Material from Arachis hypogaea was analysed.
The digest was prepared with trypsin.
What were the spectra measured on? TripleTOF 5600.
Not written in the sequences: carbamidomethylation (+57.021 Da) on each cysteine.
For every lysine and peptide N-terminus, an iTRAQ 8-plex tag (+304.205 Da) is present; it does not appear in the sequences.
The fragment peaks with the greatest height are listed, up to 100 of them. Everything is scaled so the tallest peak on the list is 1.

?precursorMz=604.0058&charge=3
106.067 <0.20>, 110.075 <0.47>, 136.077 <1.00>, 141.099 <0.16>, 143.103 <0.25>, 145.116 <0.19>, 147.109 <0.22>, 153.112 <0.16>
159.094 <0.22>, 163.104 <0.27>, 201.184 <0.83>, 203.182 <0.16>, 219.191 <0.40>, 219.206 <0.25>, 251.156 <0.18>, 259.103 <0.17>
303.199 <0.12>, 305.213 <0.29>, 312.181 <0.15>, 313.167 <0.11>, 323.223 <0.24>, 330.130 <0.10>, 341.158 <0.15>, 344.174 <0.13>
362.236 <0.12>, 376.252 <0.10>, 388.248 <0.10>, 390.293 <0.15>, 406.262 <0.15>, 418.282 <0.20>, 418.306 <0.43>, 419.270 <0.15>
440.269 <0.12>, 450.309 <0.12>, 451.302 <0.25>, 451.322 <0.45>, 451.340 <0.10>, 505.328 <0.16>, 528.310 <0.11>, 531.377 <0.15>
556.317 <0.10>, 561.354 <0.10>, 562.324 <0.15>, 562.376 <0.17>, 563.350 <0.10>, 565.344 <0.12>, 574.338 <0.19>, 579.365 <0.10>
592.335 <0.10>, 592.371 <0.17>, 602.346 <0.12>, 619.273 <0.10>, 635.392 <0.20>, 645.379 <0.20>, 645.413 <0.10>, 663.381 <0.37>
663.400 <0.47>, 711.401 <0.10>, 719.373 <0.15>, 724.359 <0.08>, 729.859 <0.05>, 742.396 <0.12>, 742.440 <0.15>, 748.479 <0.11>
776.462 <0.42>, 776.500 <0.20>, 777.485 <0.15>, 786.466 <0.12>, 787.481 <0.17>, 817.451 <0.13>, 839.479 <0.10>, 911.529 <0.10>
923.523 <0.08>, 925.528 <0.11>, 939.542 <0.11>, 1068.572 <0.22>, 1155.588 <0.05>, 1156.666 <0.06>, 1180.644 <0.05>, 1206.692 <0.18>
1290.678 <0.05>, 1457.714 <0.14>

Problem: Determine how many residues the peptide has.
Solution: Number of residues: 10.

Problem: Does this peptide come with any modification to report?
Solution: No modification to report.

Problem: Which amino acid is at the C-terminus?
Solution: Residue: lysine (K).

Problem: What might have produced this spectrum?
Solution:
- ISSALYEYQK [0.95]

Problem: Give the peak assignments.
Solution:
136.077  Imm-Y
663.400  b4
451.322  y1
305.213  cleaved tag
1068.572  b7
645.379  b4-18
592.371  b3
505.328  b2
742.440  y3
939.542  b6

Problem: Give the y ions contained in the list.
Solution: y1 and y3.

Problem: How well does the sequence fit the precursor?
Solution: From the calculated m/z, 604.0117, an error of -9.8 ppm follows.

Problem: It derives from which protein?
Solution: CoA carboxyltransferase N-terminal domain-containing protein (Ahy_A01g002239, A0A445EQB6), residues 389 to 398; it is shared, with other genes numbering 10.

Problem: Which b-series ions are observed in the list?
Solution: b2, b3, b4, b6 and b7.